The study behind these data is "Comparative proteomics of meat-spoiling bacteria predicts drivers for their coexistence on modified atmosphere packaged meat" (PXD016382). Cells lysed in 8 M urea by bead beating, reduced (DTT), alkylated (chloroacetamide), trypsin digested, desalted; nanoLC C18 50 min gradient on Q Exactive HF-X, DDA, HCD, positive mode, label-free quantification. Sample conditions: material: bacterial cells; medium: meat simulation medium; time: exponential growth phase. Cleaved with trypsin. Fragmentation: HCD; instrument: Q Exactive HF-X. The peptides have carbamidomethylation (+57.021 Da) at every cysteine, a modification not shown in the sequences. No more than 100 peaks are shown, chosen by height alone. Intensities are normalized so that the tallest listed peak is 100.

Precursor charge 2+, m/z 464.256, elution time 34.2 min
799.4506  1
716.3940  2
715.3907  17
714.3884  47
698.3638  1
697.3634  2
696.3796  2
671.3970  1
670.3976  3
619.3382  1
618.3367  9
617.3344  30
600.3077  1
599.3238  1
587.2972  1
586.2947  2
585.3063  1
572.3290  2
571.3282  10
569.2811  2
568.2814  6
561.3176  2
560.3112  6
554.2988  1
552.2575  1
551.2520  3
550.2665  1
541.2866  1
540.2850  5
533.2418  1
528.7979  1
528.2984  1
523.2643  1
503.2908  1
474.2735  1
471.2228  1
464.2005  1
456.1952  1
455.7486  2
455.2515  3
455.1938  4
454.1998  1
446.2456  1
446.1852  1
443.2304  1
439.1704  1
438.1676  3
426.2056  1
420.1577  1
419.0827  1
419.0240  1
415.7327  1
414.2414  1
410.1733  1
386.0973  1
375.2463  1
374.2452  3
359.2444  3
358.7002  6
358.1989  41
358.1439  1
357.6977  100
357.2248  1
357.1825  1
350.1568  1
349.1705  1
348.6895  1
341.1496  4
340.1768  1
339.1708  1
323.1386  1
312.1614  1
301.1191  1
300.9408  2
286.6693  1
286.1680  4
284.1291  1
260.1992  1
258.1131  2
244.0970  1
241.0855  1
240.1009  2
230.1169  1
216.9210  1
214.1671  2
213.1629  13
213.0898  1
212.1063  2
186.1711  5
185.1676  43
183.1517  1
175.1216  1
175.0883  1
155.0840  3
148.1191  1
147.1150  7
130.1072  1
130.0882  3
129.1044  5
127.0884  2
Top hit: QEVPDAIR
How sure: probable, 90%
Modifications: none
Calculated mass: 926.4821 Da
Explained intensity: 10%
Backbone bonds with an ion: 5 of 7
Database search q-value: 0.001
Organism: Brochothrix thermosphacta
Neutral mass: 926.497 Da
Specificity: one end was not made by the enzyme
Order not shown by the fragments: Q1-E2, A6-I7
Peak identities: 175.12 -> y(1); 359.24 -> y(3); 474.27 -> y(4); 571.33 -> y(5); 286.17 -> y(5)^2; 670.40 -> y(6); 258.11 -> b(2); 357.18 -> b(3); 554.30 -> y(5)-17; 240.10 -> b(2)-18; 241.09 -> b(2)-17; 339.17 -> b(3)-18; 551.25 -> b(5)-18; 230.12 -> a(2); 455.25 -> p-18^2; 286.67 -> y(5)^2 13C; 340.18 -> b(3)-18 13C; 455.75 -> p-18^2 13C; 552.26 -> b(5)-18 13C; 572.33 -> y(5) 13C; 671.40 -> y(6) 13C